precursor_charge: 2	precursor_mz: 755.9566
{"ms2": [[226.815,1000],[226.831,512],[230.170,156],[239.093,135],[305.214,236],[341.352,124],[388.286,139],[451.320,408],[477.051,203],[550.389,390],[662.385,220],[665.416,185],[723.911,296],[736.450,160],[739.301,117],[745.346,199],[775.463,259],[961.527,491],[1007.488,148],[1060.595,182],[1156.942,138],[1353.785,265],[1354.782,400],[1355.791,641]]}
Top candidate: (+304.21)-TQQLADVK(+304.21)
Certainty: 0.99
Modified residues: a TMTpro tag on the N-terminus and a TMTpro tag on K8
Error: -1.7 ppm
Intensity explained: 36%
Cleavages seen: 5 of 7
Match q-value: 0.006
Stretches of unproven order: T1-Q3
Explained peaks: 451.320 (y1), 550.389 (y2), 665.416 (y3), 736.450 (y4), 662.385 (b3), 775.463 (b4), 961.527 (b6), 1060.595 (b7), 305.214 (intact tag)

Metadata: The protease used was trypsin. MS/MS acquired on Orbitrap Fusion Lumos.